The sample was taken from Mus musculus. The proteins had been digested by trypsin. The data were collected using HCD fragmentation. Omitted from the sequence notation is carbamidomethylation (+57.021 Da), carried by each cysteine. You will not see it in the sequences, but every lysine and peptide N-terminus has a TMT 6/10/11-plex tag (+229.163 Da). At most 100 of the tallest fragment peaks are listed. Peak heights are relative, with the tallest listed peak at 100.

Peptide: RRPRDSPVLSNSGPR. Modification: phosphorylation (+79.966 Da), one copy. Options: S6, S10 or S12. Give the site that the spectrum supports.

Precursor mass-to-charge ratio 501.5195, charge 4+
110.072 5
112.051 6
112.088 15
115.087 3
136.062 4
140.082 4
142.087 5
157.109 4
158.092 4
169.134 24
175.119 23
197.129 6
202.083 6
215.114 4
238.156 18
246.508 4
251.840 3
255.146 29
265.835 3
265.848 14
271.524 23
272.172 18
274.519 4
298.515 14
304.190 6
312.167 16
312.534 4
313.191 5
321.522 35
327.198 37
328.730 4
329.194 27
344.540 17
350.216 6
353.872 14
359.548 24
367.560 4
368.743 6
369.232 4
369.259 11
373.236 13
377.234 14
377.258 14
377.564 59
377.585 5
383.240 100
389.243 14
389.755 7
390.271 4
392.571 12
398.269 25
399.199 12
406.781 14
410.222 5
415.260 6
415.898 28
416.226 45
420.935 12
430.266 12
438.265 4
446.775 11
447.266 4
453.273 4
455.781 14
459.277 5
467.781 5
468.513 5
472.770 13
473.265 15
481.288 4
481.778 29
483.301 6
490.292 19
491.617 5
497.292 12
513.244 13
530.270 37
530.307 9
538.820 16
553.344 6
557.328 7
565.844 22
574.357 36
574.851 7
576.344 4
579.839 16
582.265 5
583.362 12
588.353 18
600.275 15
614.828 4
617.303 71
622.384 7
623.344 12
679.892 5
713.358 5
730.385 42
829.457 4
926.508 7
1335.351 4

S6 is the modified position, so the peptide reads RRPRDS(+79.97)PVLSNSGPR. Agreement with y6 at 617.303, y7 at 730.385 and y9 at 926.508 is found for S6 but not for S10. The observation of y4 at 416.226, y6 at 617.303 and y7 at 730.385 is consistent with S6 and inconsistent with S12.

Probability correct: 0.99
What each peak is: 112.088 [imm(R-NH3)] | 157.109 [y1-H2O] | 158.092 [y1-NH3] | 175.119 [y1] | 255.146 [y2-NH3] | 265.848 [b4(3+)] | 272.172 [y2] | 304.190 [b5(3+)] | 312.167 [y3-NH3] | 329.194 [y3] | 389.755 [b4-NH3(2+)] | 398.269 [b4(2+)] | 399.199 [y4-NH3] | 416.226 [y4] | 446.775 [b5-H2O(2+)] | 447.266 [b5-NH3(2+)] | 455.781 [b5(2+)] | 490.292 [b6-H3PO4(2+)] | 513.244 [y5-NH3] | 530.270 [y5] | 538.820 [b7-H3PO4(2+)] | 588.353 [b8-H3PO4(2+)] | 600.275 [y6-NH3] | 617.303 [y6] | 713.358 [y7-NH3] | 730.385 [y7] | 829.457 [y8] | 926.508 [y9]